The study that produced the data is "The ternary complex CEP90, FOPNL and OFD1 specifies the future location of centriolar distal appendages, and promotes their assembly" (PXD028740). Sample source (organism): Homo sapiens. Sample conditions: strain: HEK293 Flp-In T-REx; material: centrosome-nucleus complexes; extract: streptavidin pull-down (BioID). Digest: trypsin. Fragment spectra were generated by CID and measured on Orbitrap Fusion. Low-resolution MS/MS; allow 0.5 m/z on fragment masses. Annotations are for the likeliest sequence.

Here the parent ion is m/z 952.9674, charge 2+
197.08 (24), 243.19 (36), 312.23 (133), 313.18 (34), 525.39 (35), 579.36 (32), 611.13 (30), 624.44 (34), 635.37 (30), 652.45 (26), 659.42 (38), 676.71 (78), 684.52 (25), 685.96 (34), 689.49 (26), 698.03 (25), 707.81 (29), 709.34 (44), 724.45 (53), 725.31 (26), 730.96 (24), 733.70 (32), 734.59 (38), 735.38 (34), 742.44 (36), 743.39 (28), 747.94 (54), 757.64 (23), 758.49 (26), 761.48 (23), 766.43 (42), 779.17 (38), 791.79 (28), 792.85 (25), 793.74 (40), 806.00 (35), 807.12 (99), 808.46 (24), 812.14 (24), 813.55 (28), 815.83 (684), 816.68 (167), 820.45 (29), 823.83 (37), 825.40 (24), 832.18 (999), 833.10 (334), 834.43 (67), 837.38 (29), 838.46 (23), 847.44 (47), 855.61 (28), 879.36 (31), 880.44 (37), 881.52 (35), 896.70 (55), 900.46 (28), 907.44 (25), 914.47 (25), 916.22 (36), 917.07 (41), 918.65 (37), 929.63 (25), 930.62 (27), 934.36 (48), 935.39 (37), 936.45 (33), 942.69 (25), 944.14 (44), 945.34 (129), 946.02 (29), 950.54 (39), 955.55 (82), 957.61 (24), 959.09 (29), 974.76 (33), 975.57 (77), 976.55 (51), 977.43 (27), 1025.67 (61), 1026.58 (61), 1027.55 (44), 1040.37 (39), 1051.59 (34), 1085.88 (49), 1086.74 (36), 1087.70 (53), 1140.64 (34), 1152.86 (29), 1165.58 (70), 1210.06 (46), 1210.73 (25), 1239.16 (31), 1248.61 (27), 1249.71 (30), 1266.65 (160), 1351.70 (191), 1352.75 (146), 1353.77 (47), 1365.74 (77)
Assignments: 832.18 [y15++]; 1351.70 [y12]; 1352.75 [y12 iso1]; 312.23 [a3]; 1025.67 [y9]; 724.45 [y6-H2O]; 934.36 [b9-NH3]; 880.44 [b8]; 935.39 [b9-NH3 iso1]; 742.44 [y6]; 1140.64 [y10]; 579.36 [y5]
Peptide call: LEPVDPNDAPDYYGVIK (very strong, 99%)
Calculated mass: 1903.9204 Da
Error: -0.1 ppm
Protein match: Nucleosome-remodeling factor subunit BPTF (BPTF, Q12830)
Taxon: Homo sapiens
Measured neutral mass: 1903.920 Da
Specificity: one end was not made by the enzyme
Residues whose order the peaks leave open: L1-E2, P3-D5, P6-N7, A9-D11, Y13-K17